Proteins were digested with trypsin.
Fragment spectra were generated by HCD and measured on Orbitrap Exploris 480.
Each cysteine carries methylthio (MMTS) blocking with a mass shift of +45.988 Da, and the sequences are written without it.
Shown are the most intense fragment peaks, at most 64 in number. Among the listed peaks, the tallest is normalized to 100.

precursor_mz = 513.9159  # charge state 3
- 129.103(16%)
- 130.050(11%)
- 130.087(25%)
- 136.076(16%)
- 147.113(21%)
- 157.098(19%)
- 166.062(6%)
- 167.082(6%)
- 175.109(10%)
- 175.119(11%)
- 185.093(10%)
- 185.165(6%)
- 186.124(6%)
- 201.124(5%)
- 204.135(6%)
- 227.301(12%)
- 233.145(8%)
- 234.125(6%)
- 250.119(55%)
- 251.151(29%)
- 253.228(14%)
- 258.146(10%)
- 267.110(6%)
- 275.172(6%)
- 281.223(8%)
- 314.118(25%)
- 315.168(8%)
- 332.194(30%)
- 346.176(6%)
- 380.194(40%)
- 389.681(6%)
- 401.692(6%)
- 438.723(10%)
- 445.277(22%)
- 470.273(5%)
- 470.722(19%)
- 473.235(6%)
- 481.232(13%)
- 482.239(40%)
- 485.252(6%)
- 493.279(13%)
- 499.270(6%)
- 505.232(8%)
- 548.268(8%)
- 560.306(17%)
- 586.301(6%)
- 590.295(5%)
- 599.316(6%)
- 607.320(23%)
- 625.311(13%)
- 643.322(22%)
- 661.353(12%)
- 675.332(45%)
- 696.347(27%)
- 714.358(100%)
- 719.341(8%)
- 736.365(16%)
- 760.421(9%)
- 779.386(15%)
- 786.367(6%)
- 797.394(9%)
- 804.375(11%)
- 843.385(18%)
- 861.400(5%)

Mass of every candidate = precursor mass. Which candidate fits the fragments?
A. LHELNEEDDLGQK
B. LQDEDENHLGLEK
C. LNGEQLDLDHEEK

Chosen: A (LHELNEEDDLGQK).

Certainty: very strong, 99%
Assignments: y1-H2O = 129.103 | y1-NH3 = 130.087 | y1 = 147.113 | b2 = 251.151 | y2-NH3 = 258.146 | y2 = 275.172 | y3-NH3 = 315.168 | y3 = 332.194 | b3 = 380.194 | y4 = 445.277 | b4 = 493.279 | y5 = 560.306 | b5-NH3 = 590.295 | b5 = 607.320 | y6 = 675.332 | b6-NH3 = 719.341 | b6 = 736.365 | y7-H2O = 786.367 | y7 = 804.375